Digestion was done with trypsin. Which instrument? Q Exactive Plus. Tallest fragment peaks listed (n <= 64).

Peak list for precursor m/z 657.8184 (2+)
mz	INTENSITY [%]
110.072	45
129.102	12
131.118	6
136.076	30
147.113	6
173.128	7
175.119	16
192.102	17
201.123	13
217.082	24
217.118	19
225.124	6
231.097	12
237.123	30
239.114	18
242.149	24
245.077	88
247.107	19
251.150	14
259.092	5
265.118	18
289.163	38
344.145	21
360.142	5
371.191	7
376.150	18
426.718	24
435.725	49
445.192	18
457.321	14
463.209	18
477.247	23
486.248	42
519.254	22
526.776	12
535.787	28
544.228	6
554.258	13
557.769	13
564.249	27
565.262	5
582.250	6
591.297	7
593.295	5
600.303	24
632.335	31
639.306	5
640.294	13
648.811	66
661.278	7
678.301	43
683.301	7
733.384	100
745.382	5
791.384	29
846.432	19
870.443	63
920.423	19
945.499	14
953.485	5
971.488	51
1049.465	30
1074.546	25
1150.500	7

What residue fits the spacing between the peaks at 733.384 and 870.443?
A gap of 137.059 fits histidine (H), residue mass 137.059.

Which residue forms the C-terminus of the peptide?
Arginine (R).

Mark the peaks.
110.072 is imm(H), 173.128 is int VT-28, 175.119 is y1, 201.123 is int VT, 217.082 is a2, 231.097 is int TE, 239.114 is int TH, 245.077 is b2, 289.163 is y2, 344.145 is b3, 426.718 is y7-18(2+), 435.725 is y7(2+), 445.192 is b4, 477.247 is y8-18(2+), 486.248 is y8(2+), 519.254 is y4, 526.776 is y9-18(2+), 535.787 is y9(2+), 554.258 is a5, 582.250 is b5, 591.297 is y10-18(2+), 600.303 is y10(2+), 632.335 is y5, 648.811 is precursor-18(2+), 683.301 is b6, 733.384 is y6, 870.443 is y7, 953.485 is y8-18, 971.488 is y8

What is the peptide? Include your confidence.
DEVTHTLTENR, confident
Probably co-isolated: IQEVTGQAVENK [z=2] - 147.113 is y1, 242.149 is b2, 371.191 is b3, 745.382 is y7, 846.432 is y8, 945.499 is y9, 1074.546 is y10